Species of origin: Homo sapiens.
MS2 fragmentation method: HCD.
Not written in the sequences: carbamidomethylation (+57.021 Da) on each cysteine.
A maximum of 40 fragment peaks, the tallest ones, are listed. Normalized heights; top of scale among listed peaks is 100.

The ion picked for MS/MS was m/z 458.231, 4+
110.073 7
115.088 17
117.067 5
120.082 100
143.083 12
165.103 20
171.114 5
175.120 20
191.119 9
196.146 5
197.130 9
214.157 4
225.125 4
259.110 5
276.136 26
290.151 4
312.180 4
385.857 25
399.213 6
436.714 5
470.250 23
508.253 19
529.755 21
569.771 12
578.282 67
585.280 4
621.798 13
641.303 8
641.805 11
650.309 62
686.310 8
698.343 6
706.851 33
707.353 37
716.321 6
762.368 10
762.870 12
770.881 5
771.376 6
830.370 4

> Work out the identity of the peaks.
  716.321 y6
  436.714 y7(2+)
  529.755 y8(2+)
  578.282 y9(2+)
  385.857 y9(3+)
  621.798 y10(2+)
  650.309 y11(2+)
  706.851 y12(2+)
  770.881 y13(2+)
  143.083 b2
  290.151 b3
  569.771 y9-NH3(2+)
  641.303 y11-H2O(2+)
  698.343 y12-NH3(2+)
  762.368 y13-NH3(2+)
  115.088 a2
  171.114 internal LG
  276.136 internal FQ
  110.073 Imm-H
  120.082 Imm-F
  641.805 y11-H2O(2+) 13C
  707.353 y12(2+) 13C
  762.870 y13-NH3(2+) 13C
  771.376 y13(2+) 13C

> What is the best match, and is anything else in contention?
AAFQLGSPWRRMDASH
Confidence: 99%

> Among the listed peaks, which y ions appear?
y6, y7, y8, y9, y10, y11, y12 and y13.

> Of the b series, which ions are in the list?
b2 and b3.